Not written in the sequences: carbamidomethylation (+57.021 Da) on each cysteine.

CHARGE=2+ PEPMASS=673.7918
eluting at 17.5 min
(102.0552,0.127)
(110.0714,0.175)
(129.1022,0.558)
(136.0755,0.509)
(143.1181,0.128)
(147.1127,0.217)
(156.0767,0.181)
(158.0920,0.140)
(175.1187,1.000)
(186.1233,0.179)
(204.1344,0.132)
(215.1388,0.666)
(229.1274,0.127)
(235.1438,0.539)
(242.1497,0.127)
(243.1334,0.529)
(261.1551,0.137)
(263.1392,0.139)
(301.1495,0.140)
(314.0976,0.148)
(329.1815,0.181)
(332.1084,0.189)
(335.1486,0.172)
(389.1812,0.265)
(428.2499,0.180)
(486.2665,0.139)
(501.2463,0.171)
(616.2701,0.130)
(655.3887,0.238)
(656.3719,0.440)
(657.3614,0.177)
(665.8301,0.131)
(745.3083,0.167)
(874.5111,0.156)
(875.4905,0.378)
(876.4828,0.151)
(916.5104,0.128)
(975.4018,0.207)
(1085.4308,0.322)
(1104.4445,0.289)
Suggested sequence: LEETEEDYYR - 0.99
Calculated monoisotopic mass: 1345.5674 Da | Precursor error: +1.2 ppm | Matched intensity: 39% | Cleavages seen: 6 of 9 | Peptide ends: one end was not made by the enzyme
Identified fragments:
175.1187 → y1
501.2463 → y3
616.2701 → y4
745.3083 → y5
975.4018 → y7
1104.4445 → y8
243.1334 → b2
158.0920 → y1-NH3
215.1388 → a2
102.0552 → immonium E
136.0755 → immonium Y

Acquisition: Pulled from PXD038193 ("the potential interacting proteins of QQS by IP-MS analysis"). Derived from Arabidopsis thaliana. The study looks for proteins that interact with QQS in Arabidopsis anthers at flower stages 12-15. Anthers from plants overexpressing tagged QQS (35S:QQS-Flag or 35S:QQS-GFP) and from wild type were immunoprecipitated with anti-FLAG or anti-GFP and analysed by MS. Wild type serves as the background control for each tag. Proteins were cut into peptides with trypsin. The measurements used LTQ as the mass spectrometer and HCD for fragmentation.